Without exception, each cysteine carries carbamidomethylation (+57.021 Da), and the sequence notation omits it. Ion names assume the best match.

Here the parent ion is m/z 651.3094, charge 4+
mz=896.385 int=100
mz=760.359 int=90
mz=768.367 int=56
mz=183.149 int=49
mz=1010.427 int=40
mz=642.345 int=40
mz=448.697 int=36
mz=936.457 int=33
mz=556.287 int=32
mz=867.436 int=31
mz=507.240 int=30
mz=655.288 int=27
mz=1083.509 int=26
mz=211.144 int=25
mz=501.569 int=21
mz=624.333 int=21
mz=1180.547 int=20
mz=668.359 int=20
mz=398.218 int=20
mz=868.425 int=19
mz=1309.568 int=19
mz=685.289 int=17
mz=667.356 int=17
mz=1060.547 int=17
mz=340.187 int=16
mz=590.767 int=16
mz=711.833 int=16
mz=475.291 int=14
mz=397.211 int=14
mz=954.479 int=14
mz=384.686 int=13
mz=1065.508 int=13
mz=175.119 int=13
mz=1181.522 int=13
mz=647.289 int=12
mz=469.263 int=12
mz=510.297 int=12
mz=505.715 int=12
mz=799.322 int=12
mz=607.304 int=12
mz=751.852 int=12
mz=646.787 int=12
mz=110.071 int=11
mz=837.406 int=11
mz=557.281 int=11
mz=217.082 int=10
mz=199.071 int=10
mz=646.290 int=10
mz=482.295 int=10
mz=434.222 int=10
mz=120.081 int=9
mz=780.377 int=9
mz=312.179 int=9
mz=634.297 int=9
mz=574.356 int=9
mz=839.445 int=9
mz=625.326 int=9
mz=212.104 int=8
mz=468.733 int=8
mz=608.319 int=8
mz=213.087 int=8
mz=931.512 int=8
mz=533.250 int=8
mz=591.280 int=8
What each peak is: 175.12 [y1], 312.18 [y2], 685.29 [y5], 896.39 [y7], 448.70 [y7++], 1010.43 [y8], 505.72 [y8++], 590.77 [y10++], 1309.57 [y11], 655.29 [y11++], 711.83 [y12++], 760.36 [y13++], 507.24 [y13+++], 398.22 [b3], 556.29 [b5], 768.37 [b7], 384.69 [b7++], 867.44 [b8], 434.22 [b8++], 1083.51 [b10], 646.29 [y11-H2O++], 751.85 [y13-NH3++], 936.46 [b9-H2O], 468.73 [b9-H2O++], 1065.51 [b10-H2O], 533.25 [b10-H2O++], 839.45 [a8], 183.15 [internal-PI-CO], 199.07 [internal-SE-H2O], 211.14 [internal-PI], 212.10 [internal-NP], 213.09 [internal-PD], 217.08 [internal-SE], 340.19 [internal-EPI], 624.33 [internal-PIEGLN], 110.07 [imm(H)], 120.08 [imm(F)], 646.79 [y11-H2O++ isotope], 647.29 [y11-H2O++ 2nd isotope]
Hits:
1) FLHASPDVSEPIEGLNPNEDEHR (0.99)
Intensity explained: 72% | Bonds covered: 13 of 22 | Specificity: one end was not made by the enzyme | Order not fixed by the main ion series: F1-H3, A4-S5, P6-D7, S9-E10, G14-L15, P17-N18, E19-E21

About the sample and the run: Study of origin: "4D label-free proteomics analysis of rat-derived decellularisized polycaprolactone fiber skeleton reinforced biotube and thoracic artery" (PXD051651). The sample is from Rattus norvegicus. Sample conditions: material: decellularized polycaprolactone fiber reinforced biotube. The proteins underwent trypsin digestion. Measured on Orbitrap Fusion (HCD).